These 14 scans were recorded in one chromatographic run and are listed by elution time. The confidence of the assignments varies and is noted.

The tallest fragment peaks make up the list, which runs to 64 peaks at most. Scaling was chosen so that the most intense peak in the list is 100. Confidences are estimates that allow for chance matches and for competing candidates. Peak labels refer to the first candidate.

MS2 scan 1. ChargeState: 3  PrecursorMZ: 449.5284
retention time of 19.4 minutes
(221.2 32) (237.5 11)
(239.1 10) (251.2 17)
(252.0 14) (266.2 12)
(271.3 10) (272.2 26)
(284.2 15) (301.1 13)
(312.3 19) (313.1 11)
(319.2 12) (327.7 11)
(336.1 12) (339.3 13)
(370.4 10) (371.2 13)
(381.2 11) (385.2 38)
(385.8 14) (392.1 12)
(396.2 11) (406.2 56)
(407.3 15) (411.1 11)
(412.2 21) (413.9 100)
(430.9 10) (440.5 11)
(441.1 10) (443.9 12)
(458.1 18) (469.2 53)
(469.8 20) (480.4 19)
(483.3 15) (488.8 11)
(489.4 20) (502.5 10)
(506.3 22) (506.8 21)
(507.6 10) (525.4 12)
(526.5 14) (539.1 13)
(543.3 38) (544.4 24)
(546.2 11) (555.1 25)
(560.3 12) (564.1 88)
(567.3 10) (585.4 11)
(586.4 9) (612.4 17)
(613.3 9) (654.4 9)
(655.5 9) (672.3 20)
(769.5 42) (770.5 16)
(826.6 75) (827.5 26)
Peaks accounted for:
221.2: b2
319.2: y3
336.1: b3
385.2: y7(2+)
406.2: y4
407.3: y4 M+1
413.9: y8(2+)
525.4: y5-H2O
543.3: y5
564.1: y11(2+)
672.3: y6
769.5: y7
770.5: y7 M+1
826.6: y8
827.5: y8 M+1
Top hit: GYDGQGPEHSSGR
Confidence in the match: confident, 99%

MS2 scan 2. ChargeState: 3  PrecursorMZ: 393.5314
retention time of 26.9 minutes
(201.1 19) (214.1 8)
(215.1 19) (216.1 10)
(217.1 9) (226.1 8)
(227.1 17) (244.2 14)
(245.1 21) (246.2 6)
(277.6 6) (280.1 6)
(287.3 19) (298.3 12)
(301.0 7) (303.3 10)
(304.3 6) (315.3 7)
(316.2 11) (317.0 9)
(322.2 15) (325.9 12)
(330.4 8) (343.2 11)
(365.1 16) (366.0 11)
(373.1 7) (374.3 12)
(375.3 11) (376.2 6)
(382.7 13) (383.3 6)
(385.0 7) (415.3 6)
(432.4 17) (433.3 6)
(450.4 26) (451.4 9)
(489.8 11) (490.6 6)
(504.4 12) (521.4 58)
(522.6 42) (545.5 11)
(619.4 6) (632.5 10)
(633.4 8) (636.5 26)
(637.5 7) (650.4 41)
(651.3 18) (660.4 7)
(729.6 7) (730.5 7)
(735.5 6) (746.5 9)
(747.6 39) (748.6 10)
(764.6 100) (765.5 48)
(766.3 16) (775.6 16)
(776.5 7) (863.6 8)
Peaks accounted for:
201.1: b2
298.3: b3-H2O
303.3: y2
316.2: b3
325.9: y5(2+)
365.1: b7(2+)
382.7: y6(2+)
415.3: b4
432.4: y7(2+) or y3-H2O
450.4: y3
451.4: y3 M+1
489.8: y8(2+)
504.4: y4-NH3
521.4: y4
545.5: y9-H2O(2+)
650.4: y5
651.3: y5 M+1
764.6: y6
765.5: y6 M+1
863.6: y7
Top hit: AEDVNEAFRK
Confidence in the match: confident, 99%

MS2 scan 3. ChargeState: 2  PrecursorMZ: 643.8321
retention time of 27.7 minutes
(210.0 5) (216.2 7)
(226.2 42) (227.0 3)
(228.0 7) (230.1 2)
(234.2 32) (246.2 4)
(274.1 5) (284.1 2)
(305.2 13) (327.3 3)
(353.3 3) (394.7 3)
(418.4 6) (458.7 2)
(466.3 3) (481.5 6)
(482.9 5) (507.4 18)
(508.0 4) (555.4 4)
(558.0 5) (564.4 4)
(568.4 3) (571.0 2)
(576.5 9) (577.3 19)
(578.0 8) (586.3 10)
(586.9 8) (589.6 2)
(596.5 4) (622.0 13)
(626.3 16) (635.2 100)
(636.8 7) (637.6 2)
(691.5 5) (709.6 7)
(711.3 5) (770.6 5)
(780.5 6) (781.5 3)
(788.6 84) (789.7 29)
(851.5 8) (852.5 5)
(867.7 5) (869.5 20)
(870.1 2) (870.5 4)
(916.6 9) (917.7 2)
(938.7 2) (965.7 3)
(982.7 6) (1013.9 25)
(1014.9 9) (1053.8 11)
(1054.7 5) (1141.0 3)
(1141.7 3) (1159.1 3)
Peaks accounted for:
216.2: y2-H2O
234.2: y2
246.2: a3
305.2: y3
353.3: b4-H2O
418.4: y4
481.5: b5-H2O
507.4: y10(2+)
558.0: y11(2+)
568.4: a6
576.5: y6
586.3: y12(2+)
596.5: b6
635.2: p-H2O(2+)
691.5: y7
711.3: b7
770.6: y8-H2O
788.6: y8
789.7: y8 M+1
851.5: b9-H2O
869.5: b9
916.6: y9
917.7: y9 M+1
965.7: b10-NH3
982.7: b10
1013.9: y10
1014.9: y10 M+1
1053.8: b11
1054.7: b11 M+1
Top hit: N(+0.98)GTPKPDASIASK
Confidence in the match: confident, 98%

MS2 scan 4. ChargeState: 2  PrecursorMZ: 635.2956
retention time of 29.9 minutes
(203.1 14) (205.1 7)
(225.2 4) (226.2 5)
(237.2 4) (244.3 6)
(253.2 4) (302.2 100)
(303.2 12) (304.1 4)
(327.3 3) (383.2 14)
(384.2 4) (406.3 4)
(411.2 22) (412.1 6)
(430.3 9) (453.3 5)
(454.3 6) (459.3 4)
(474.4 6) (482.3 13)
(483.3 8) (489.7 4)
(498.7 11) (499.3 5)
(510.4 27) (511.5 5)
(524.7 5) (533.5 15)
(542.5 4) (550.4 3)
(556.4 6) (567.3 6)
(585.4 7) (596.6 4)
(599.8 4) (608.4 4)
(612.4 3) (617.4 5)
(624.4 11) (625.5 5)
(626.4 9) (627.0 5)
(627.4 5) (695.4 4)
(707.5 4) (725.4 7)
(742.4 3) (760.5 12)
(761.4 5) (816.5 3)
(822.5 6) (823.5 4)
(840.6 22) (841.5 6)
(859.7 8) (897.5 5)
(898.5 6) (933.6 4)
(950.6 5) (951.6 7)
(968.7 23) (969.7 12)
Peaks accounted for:
205.1: y1
302.2: y2
383.2: a4
411.2: b4
412.1: b4 M+1
430.3: y3
482.3: a5
510.4: b5
511.5: b5 M+1
533.5: b10(2+)
624.4: b6
625.5: b6 M+1
626.4: p-H2O(2+)
707.5: b7-H2O
725.4: b7
742.4: y6-H2O
760.5: y6
761.4: y6 M+1
822.5: b8-H2O
840.6: b8
859.7: y7
950.6: b9-H2O
951.6: b9-NH3
968.7: b9
969.7: b9 M+1
Top hit: ASDHVNTDKPW
Confidence in the match: confident, 99%

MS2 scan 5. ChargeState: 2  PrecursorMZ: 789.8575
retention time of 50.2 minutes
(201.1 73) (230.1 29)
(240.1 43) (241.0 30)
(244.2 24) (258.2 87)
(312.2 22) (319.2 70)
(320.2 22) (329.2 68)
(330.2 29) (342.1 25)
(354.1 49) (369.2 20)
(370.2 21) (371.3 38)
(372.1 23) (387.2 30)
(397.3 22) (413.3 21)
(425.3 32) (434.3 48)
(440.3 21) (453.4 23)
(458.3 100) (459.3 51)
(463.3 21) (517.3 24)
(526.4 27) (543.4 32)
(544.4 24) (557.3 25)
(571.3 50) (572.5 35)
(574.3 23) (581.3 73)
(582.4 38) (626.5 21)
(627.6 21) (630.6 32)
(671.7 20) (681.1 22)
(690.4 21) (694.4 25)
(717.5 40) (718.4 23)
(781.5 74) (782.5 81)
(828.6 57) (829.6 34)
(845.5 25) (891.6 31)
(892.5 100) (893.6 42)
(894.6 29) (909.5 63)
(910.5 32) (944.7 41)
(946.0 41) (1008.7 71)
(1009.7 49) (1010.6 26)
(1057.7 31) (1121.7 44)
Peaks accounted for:
201.1: b2
312.2: b3-NH3
319.2: y2
329.2: b3
434.3: y3
440.3: b4-H2O
458.3: b4
543.4: a5
571.3: b5
581.3: y4
681.1: y11-H2O(2+)
694.4: y5
781.5: y6
909.5: y7
910.5: y7 M+1
1008.7: y8
1009.7: y8 M+1
1121.7: y9
Top hit: AEQELVQSLM(+15.99)DYH
Confidence in the match: confident, 99%

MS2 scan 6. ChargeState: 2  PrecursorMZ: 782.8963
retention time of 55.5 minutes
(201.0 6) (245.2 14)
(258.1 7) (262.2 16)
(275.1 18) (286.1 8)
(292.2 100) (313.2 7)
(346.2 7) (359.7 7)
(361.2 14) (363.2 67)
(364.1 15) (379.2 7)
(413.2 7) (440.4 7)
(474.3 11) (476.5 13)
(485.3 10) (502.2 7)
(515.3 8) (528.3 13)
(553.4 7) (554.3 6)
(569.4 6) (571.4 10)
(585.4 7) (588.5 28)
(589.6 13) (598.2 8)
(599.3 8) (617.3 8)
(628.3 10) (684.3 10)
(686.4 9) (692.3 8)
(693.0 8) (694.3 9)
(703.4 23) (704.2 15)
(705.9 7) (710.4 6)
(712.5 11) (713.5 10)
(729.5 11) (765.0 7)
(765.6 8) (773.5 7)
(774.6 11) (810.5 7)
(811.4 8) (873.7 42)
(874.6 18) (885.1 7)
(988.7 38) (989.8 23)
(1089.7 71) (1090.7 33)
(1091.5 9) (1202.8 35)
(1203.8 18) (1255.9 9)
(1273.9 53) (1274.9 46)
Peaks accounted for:
245.2: y2-NH3
262.2: y2
275.1: b2-NH3
292.2: b2
346.2: b3-NH3
361.2: y3
363.2: b3
364.1: b3 M+1
474.3: y4
476.5: b4
571.4: y5-NH3
588.5: y5
589.6: y5 M+1
686.4: y6-NH3
703.4: y6
873.7: y8
874.6: y8 M+1
988.7: y9
989.8: y9 M+1
1089.7: y10
1090.7: y10 M+1
1202.8: y11
1203.8: y11 M+1
1255.9: y12-H2O
1273.9: y12
1274.9: y12 M+1
Top hit: YQALTDGIDNLVDK
Confidence in the match: confident, 99%

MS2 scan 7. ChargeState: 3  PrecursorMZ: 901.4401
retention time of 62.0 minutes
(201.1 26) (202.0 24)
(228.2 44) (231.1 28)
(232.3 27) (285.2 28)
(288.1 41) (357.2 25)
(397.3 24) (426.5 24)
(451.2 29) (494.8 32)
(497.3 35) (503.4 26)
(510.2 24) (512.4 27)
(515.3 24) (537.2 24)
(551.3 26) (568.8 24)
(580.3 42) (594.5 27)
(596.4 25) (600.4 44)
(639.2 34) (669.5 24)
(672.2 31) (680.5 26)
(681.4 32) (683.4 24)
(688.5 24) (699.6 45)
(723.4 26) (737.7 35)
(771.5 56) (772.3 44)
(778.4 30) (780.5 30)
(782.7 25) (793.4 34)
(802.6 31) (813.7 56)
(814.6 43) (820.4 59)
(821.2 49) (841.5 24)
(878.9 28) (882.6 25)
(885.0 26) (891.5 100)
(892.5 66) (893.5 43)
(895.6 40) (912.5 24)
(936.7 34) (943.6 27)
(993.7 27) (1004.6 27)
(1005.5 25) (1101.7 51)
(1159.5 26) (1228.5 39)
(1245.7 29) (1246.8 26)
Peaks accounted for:
285.2: y3-H2O
288.1: b3
451.2: b4
494.8: b9(2+)
512.4: y5-H2O
551.3: b10(2+)
683.4: b6
780.5: b15(2+)
820.4: b7
891.5: b8
892.5: b8 M+1
895.6: p-H2O(3+)
912.5: y9-H2O
936.7: b19(2+)
1101.7: b10
1245.7: b12
1246.8: b12 M+1
Top hit: SAEYMTHAPLGSLNSVGGVATEINAVN
Confidence in the match: fairly confident, 90%

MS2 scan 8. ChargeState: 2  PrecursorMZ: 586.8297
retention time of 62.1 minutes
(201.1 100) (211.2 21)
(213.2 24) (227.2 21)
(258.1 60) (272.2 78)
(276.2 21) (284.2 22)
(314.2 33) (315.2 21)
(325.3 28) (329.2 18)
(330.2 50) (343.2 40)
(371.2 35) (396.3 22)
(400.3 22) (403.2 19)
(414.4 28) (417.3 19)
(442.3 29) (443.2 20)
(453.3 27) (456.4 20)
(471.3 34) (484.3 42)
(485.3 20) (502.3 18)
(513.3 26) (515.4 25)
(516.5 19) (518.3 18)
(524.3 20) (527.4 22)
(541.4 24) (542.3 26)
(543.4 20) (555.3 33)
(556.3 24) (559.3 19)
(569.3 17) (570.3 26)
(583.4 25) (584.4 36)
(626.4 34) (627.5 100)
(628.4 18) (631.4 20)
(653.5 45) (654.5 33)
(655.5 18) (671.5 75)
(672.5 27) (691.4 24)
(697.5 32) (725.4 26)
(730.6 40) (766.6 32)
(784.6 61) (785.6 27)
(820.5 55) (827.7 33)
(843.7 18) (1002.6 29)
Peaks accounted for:
201.1: b2
272.2: b3
276.2: y3
325.3: b4-H2O
343.2: b4
396.3: b5-H2O
414.4: b5
453.3: b6-H2O
471.3: b6
502.3: y5
524.3: b7-H2O
542.3: b7
631.4: y6
671.5: b8
672.5: b8 M+1
784.6: b9
785.6: b9 M+1
Top hit: SLAAAGAEILVGT
Confidence in the match: confident, 99%

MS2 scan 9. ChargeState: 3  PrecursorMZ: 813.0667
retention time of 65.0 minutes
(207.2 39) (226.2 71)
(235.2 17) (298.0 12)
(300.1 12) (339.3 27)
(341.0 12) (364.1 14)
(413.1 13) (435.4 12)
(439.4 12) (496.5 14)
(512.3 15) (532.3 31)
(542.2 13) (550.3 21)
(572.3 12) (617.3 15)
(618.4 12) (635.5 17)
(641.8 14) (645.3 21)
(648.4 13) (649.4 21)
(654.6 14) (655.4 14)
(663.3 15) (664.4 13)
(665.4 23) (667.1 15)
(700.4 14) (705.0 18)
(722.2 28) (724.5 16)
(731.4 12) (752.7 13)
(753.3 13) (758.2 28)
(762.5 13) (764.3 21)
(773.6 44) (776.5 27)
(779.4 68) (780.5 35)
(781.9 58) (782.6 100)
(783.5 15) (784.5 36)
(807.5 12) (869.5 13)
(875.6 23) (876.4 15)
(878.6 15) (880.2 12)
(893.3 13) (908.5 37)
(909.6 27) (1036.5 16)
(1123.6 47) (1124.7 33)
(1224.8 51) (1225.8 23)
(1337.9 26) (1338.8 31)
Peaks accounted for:
207.2: a2
235.2: b2
435.4: b4
439.4: y3
532.3: b5-H2O
550.3: b5
645.3: b6-H2O
648.4: y5-NH3
663.3: b6
665.4: y5
724.5: y13-H2O(2+)
762.5: y7-NH3
776.5: b7
779.4: y7
780.5: y7 M+1
781.9: y14(2+)
875.6: b8
876.4: b8 M+1
908.5: y8
909.6: y8 M+1
1036.5: y9
1123.6: y10
1124.7: y10 M+1
1224.8: y11
1225.8: y11 M+1
Top hit: SFEADILVPQLTSQEGGPETYR
Confidence in the match: confident, 99%

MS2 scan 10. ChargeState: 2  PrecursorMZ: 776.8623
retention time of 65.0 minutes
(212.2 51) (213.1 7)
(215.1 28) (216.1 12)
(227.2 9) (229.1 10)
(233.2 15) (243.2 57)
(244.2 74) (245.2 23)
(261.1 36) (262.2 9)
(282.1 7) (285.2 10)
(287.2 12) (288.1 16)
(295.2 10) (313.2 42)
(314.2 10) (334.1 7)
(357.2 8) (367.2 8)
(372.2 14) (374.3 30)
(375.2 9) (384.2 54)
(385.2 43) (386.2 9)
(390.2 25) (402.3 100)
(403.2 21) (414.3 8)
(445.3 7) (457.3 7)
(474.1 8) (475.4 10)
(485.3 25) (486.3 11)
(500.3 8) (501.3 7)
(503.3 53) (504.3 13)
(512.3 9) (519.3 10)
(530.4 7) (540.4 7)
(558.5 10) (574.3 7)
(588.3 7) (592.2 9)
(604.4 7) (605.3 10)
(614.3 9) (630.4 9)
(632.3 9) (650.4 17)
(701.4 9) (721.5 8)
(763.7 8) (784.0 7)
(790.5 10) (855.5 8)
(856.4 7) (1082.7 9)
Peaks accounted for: nothing assigned
Top hit: not identified

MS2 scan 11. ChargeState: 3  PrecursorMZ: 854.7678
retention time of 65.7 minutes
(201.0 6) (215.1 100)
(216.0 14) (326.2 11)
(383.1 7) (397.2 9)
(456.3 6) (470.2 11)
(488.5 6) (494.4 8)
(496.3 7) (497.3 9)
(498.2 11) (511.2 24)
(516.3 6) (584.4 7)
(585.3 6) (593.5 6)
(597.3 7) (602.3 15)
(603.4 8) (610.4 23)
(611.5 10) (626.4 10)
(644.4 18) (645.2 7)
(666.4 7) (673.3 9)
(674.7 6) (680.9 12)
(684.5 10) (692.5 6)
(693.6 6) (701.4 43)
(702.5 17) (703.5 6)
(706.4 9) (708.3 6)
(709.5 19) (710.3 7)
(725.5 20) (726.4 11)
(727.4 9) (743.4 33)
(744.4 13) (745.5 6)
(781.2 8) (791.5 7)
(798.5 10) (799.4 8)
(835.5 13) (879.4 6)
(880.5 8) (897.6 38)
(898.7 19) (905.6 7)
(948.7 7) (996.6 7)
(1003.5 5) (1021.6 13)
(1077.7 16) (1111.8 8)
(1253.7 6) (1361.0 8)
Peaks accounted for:
201.0: a2
215.1: y2
326.2: b3-H2O
397.2: b4-H2O
497.3: y5-H2O
498.2: b5-H2O or y5-NH3
516.3: b5
626.4: b6-H2O
644.4: b6
645.2: b6 M+1
725.5: b7-H2O
743.4: b7
744.4: b7 M+1
897.6: y9-H2O
898.7: y9-H2O M+1
996.6: y10-H2O
1111.8: y11
1253.7: b12
Top hit: EVDATQVPVEANVVPVPDSTSNVPV
Confidence in the match: fairly confident, 90%

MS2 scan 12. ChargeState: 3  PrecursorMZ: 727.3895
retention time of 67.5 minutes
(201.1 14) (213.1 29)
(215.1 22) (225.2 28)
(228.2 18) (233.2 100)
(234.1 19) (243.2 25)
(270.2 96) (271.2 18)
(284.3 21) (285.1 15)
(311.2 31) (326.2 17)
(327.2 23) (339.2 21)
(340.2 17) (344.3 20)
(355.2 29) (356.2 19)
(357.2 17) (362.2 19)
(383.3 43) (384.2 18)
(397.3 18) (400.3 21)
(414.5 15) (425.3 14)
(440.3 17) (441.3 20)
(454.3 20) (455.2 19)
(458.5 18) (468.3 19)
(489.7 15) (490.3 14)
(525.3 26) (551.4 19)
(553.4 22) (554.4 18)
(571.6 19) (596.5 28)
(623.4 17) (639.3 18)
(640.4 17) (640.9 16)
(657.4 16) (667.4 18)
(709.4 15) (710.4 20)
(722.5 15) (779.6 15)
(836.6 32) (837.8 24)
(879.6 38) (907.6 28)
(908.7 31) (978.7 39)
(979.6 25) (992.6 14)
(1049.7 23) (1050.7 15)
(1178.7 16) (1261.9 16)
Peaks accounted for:
233.2: y2
270.2: b3
344.3: y3-H2O
383.3: b4
722.5: b9
779.6: b10
836.6: b11
907.6: b12
978.7: b13
979.6: b13 M+1
1049.7: b14
1050.7: b14 M+1
1178.7: b15
Top hit: VAVIGGGPAGGAAAETLAQGGIETI
Confidence in the match: confident, 99%

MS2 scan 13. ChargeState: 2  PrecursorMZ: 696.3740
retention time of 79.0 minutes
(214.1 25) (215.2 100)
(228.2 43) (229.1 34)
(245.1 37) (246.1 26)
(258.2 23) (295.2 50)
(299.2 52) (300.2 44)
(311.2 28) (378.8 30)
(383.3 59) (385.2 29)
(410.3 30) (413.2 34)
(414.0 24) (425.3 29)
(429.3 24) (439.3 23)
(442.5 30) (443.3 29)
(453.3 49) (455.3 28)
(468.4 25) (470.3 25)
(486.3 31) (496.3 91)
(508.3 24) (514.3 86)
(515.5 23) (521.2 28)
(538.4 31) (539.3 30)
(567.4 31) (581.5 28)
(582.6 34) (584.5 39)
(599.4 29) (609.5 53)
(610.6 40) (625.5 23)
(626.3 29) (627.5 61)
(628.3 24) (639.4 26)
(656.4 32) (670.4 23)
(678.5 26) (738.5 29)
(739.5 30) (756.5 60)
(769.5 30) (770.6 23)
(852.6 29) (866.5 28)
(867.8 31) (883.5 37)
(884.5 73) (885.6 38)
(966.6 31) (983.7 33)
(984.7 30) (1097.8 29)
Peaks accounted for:
215.2: b2
295.2: y2
425.3: b4-H2O
443.3: b4
486.3: a5
496.3: b5-H2O
508.3: y5
514.3: b5
515.5: b5 M+1
599.4: a6
627.5: b6
738.5: b7-H2O
756.5: b7
866.5: b8-H2O
884.5: b8
885.6: b8 M+1
983.7: b9
Top hit: TILDAIEQVGGIY
Confidence in the match: confident, 99%

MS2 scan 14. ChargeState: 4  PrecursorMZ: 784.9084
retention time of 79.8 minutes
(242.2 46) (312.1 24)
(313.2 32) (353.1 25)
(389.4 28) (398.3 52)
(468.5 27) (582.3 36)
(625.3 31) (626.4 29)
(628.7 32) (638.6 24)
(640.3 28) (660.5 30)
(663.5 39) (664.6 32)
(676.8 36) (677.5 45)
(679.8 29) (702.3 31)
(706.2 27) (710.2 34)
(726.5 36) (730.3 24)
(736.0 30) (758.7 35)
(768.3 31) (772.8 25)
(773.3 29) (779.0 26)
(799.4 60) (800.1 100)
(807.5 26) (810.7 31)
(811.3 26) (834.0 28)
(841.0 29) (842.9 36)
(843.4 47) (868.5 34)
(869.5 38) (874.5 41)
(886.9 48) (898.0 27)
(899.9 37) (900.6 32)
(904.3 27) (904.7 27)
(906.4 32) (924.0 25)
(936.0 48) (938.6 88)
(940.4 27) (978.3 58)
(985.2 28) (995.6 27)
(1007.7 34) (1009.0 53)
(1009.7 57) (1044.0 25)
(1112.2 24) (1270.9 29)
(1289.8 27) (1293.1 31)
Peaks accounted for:
242.2: b3
313.2: b4
726.5: y6
768.3: y21(3+)
807.5: a9
834.0: y15-H2O(2+)
843.4: y15(2+)
899.9: y16(2+)
904.7: y25(3+)
938.6: y8
1007.7: b11 or b20(2+)
1009.0: y18(2+)
Top hit: AGLALQPIATALFANSPFTEGKPN(+0.98)GFLSM(+15.99)R
Confidence in the match: fairly confident, 85%
Lower-ranked matches: something else, doubtful, 15%

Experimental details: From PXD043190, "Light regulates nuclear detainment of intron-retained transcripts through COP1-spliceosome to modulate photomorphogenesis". Sample species: Arabidopsis thaliana. Recorded for this sample: genotype: DCS4 overexpression (Flag tag); treatment: immunoprecipitation bait DCS4 (Flag tag). The digesting enzyme was trypsin. Acquisition: HCD on Orbitrap Fusion. MS2 resolution: low (0.5 m/z tolerance).